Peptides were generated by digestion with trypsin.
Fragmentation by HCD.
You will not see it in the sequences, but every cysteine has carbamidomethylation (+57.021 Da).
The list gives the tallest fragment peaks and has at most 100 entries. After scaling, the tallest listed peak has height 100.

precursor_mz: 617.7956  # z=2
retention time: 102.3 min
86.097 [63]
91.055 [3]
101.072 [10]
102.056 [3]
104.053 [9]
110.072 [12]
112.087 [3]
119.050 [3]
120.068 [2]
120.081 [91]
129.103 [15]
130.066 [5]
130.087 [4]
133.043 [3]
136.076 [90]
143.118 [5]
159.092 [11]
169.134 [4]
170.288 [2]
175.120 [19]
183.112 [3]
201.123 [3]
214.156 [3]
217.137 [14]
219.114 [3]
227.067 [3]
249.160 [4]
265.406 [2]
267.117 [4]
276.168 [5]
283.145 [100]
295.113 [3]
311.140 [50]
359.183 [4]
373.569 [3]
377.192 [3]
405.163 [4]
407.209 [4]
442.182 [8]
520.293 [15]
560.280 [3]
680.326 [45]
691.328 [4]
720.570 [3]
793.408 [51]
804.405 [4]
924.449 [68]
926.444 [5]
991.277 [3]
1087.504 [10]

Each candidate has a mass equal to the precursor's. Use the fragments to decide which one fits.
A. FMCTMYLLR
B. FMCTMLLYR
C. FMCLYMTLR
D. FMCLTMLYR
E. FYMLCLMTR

Selected: E, FYMLCLMTR. b and y ions that find a matching peak: 2 for A, 2 for B, 3 for C, 2 for D and 10 for E.

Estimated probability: 99%
Identified fragments:
86.097 → Imm-L/I
104.053 → Imm-M
112.087 → Imm-R-NH3
120.081 → Imm-F
133.043 → Imm-C(cam)
136.076 → Imm-Y
175.120 → y1
267.117 → YM-CO internal
276.168 → y2
283.145 → a2
295.113 → YM internal
311.140 → b2
405.163 → MLC internal
407.209 → y3
442.182 → b3
520.293 → y4
680.326 → y5
793.408 → y6
924.449 → y7
1087.504 → y8